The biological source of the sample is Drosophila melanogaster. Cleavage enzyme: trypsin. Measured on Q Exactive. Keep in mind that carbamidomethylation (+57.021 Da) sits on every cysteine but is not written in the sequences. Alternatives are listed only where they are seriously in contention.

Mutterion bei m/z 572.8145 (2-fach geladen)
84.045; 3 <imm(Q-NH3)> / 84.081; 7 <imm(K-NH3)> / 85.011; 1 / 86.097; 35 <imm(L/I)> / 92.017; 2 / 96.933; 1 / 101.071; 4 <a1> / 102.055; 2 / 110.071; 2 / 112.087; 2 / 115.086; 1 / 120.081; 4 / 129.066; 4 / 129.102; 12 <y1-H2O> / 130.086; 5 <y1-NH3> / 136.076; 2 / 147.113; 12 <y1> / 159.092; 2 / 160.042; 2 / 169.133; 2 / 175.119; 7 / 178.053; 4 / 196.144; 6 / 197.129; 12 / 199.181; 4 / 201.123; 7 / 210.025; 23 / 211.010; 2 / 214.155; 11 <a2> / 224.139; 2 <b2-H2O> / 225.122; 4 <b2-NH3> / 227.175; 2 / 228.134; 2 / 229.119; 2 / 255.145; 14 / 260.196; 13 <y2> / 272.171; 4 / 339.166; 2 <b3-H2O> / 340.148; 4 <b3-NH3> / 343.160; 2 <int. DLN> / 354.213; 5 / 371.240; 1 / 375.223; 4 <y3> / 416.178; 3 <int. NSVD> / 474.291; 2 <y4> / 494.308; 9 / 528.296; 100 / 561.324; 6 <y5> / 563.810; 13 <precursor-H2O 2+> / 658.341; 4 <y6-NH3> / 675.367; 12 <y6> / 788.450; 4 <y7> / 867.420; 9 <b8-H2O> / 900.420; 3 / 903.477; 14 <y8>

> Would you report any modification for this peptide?
No.

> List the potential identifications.
QIDLNSVDLK (prob. 99%)